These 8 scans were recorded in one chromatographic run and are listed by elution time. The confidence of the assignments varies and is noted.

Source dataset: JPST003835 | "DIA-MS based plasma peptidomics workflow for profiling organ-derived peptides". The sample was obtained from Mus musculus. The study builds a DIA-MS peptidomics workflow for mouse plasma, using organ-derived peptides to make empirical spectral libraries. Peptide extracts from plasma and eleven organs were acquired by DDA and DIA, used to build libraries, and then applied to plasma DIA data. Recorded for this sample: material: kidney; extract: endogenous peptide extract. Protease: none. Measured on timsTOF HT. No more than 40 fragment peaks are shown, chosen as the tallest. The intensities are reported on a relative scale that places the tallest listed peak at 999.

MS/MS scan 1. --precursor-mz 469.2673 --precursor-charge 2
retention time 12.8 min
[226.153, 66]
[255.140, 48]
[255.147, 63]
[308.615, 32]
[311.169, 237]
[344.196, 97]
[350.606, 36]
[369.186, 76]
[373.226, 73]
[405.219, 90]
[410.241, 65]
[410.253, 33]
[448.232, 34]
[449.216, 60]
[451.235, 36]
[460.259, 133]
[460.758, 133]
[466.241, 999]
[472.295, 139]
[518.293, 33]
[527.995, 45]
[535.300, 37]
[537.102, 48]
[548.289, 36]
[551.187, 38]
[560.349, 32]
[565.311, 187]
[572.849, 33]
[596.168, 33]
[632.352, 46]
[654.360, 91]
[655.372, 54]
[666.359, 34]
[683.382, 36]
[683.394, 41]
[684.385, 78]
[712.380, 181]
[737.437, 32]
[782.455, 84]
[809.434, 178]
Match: KPFVPNVH (secure, 99%)
Annotation:
226.153  b2+
255.147  y2+
311.169  int VPN
344.196  int PFV
369.186  y3+
373.226  b3+
405.219  y7++
410.241  int VPNV
448.232  y4-H2O+
449.216  y4-NH3+
460.259  p-H2O++
460.758  p-NH3++
466.241  y4+
472.295  b4+
548.289  y5-NH3+
565.311  y5+
654.360  int PFVPNV
666.359  b6-NH3+
683.382  b6+
712.380  y6+
782.455  b7+
809.434  y7+

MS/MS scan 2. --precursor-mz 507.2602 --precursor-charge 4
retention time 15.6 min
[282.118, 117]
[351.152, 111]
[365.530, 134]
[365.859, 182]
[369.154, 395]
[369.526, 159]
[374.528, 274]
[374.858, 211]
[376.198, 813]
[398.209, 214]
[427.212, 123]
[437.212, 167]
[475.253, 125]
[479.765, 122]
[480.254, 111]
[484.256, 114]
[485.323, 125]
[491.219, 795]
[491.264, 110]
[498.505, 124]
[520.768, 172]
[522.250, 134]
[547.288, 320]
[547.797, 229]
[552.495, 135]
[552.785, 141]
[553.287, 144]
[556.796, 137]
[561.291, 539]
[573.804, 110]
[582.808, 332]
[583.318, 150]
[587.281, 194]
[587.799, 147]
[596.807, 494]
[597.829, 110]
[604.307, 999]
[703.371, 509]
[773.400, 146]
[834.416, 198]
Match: SGHSLKSSLSHAMVIDSRN (probable, 90%)
Annotation:
282.118  b3+
369.154  b4+
374.528  b11+++
376.198  y3+
398.209  b12+++
491.219  y4+
552.785  b11-NH3++
553.287  y15+++
561.291  b11++
587.281  y5-NH3+
587.799  b12-H2O++
596.807  b12++
604.307  y5+
703.371  y6+
834.416  y7+

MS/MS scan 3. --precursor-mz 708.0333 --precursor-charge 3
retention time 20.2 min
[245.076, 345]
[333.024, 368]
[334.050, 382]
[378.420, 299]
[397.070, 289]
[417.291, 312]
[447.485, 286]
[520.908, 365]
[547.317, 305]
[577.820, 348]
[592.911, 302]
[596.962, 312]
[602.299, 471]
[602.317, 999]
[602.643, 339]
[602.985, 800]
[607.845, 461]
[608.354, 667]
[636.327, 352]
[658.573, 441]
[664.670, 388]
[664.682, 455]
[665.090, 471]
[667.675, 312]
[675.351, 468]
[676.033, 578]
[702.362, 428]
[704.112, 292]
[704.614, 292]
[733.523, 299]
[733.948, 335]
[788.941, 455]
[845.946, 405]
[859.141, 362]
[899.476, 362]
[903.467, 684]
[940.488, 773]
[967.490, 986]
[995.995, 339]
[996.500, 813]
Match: KNPQSILKPHAPTYNDEGL (uncertain, 60%)
Annotation:
607.845  b11++
702.362  p-NH3+++
940.488  y17++
967.490  b17++
995.995  b18++

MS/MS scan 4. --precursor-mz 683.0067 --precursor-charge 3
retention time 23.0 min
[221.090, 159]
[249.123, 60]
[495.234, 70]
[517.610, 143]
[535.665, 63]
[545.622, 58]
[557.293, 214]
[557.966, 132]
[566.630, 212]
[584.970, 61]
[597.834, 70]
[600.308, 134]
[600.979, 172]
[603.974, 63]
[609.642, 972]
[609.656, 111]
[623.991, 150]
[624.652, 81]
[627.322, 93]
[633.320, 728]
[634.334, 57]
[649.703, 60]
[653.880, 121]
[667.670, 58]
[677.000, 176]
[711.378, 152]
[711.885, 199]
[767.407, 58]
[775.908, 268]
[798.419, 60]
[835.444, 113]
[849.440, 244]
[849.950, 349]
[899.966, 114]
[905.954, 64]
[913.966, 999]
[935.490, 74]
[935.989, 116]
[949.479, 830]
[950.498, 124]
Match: [-17.0265]-QIRQGNTKQRIDEFEAM (probable, 90%)
Annotation:
653.880  b11++
677.000  p-H2O+++
711.378  b12++
711.885  b12++ 13C
767.407  b13-NH3++
775.908  b13++
849.440  b14++
913.966  b15++
949.479  b16++

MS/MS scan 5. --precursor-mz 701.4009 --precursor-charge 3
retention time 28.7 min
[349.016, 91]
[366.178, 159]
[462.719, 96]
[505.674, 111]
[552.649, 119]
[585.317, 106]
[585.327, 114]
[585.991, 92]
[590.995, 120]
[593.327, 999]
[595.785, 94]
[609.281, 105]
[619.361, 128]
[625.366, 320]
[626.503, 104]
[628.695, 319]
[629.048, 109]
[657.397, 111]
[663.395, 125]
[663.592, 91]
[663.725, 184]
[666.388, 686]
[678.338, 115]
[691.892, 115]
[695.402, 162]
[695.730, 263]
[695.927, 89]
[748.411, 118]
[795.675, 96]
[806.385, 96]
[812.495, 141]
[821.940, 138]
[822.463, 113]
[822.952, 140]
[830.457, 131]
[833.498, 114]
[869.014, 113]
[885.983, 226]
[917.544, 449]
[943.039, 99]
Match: DLHAHKLRVDPVNFKLLS (probable, 90%)
Annotation:
366.178  b3+
593.327  b10++
625.366  y16+++
695.402  p-H2O+++
695.730  p-NH3+++
748.411  b13++
821.940  b14++
833.498  y14++
869.014  y15++
885.983  b15++
917.544  y8+

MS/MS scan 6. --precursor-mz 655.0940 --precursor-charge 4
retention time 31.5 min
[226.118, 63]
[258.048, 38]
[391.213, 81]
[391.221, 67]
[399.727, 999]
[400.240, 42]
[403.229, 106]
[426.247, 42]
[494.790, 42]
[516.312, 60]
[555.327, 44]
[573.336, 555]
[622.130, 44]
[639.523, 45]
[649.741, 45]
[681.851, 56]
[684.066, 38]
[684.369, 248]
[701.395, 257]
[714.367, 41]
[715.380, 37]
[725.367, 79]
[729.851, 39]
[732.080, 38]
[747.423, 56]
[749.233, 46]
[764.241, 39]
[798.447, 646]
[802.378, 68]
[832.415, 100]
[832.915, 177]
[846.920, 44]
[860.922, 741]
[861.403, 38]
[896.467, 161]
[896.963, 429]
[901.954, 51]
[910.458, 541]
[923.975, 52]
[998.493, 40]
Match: SPFNGVRDRAYVSVDGVPQGILDR (probable, 90%)
Annotation:
226.118  int PQ
391.213  y7-NH3++
399.727  y7++
403.229  y3+
516.312  y4+
555.327  y5-H2O+
573.336  y5+
681.851  b12++
684.369  y6-NH3+
701.395  y6+
725.367  b13++
798.447  y7+
832.415  b15++
832.915  b15++ 13C
860.922  b16++
901.954  b17-NH3++
910.458  b17++

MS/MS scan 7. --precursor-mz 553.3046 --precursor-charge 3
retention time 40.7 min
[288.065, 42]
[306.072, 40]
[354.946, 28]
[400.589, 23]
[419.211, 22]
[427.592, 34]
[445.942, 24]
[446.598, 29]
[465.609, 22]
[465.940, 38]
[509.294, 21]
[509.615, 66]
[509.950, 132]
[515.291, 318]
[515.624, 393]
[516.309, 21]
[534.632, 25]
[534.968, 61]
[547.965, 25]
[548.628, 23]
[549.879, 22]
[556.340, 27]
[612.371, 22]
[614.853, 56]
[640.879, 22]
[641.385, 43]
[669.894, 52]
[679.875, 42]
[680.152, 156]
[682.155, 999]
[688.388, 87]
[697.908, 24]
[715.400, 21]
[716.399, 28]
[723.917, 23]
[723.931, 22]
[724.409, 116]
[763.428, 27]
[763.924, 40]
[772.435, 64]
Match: GGPAFLRKLFHLGMN (probable, 90%)
Annotation:
515.291  y13+++
515.624  y13+++ 13C
614.853  y10++
679.875  y11-NH3++
688.388  y11++
697.908  b13++
715.400  y12-NH3++
763.428  b14++
763.924  y13-NH3++
772.435  y13++

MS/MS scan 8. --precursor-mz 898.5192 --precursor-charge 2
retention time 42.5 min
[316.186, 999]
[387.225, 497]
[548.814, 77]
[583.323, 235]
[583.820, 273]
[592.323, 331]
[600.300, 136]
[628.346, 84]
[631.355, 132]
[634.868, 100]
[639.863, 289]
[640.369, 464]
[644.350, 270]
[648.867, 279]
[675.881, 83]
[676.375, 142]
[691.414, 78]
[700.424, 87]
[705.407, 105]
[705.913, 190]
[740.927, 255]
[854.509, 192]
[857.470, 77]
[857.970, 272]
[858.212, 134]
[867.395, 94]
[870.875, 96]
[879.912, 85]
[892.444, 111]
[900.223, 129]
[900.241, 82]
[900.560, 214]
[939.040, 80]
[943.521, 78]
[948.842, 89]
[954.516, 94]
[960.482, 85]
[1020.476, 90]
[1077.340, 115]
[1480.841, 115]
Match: AGIREITINQSLLAPLS (probable, 90%)
Annotation:
316.186  y3+
387.225  y4+
548.814  b10++
583.323  b11-H2O++
583.820  b11-NH3++
592.323  b11++
639.863  b12-H2O++
640.369  b6+
648.867  b12++
700.424  y7+
705.407  b13++
740.927  b14++
854.509  b8+
1480.841  b14+